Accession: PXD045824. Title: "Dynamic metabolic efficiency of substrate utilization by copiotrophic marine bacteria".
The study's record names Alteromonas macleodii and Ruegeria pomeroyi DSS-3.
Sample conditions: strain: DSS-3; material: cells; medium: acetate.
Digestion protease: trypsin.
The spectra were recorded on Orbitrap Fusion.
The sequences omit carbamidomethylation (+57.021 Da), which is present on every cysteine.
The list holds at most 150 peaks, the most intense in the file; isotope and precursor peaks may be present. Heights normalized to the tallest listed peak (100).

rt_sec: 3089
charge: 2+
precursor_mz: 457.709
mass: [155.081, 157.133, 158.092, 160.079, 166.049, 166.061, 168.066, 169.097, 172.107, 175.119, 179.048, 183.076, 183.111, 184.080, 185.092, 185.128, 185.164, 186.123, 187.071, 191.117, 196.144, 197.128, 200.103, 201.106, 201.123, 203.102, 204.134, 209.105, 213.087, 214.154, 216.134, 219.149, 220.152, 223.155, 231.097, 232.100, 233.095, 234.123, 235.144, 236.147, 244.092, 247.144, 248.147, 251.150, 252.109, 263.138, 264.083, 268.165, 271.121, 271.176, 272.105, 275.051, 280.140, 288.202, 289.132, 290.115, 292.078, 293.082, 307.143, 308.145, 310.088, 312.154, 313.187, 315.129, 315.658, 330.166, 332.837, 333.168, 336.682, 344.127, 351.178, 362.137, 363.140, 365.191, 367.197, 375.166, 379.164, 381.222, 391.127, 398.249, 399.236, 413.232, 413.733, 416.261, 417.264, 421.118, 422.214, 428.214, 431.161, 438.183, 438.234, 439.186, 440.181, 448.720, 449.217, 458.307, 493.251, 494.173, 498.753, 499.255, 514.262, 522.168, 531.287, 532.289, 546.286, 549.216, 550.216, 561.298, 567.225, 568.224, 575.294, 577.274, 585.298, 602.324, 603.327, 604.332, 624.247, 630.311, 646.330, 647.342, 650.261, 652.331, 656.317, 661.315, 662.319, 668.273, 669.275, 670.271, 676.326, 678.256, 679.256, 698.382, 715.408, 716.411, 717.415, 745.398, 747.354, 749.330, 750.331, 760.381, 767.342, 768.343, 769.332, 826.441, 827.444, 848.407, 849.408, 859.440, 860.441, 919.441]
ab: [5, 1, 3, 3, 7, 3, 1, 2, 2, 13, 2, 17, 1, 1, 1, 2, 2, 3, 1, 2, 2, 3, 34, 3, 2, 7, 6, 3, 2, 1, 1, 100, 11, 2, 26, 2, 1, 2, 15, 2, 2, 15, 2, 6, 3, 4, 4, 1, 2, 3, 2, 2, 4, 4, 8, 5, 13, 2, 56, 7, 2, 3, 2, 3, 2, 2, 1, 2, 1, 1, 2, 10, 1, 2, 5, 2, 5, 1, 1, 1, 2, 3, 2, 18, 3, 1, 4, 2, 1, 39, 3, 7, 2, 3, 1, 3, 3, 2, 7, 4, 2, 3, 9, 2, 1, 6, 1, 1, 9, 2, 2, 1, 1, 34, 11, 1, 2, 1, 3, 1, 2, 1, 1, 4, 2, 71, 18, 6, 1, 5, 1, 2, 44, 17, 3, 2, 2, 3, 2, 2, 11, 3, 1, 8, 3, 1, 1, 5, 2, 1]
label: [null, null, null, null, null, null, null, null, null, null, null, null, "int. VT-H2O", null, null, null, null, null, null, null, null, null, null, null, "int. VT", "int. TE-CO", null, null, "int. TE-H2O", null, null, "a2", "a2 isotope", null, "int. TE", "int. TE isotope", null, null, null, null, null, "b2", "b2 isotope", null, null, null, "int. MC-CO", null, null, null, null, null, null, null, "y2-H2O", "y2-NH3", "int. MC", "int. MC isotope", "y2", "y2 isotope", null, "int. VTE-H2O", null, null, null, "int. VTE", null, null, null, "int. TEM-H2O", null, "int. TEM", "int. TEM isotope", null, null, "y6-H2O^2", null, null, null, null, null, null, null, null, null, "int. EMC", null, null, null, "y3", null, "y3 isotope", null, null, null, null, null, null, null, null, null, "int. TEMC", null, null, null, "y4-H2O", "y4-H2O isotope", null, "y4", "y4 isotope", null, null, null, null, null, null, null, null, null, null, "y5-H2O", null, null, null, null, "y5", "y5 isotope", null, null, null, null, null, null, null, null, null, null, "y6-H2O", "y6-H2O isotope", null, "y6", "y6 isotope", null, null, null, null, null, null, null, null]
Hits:
  FVTEMCK [0.99]
PTMs: only the fixed ones
Monoisotopic mass: 913.4038 Da
Matched intensity: 50%
Cleavages seen: 5 of 6
Species: Ruegeria pomeroyi
Observed mass: 913.403 Da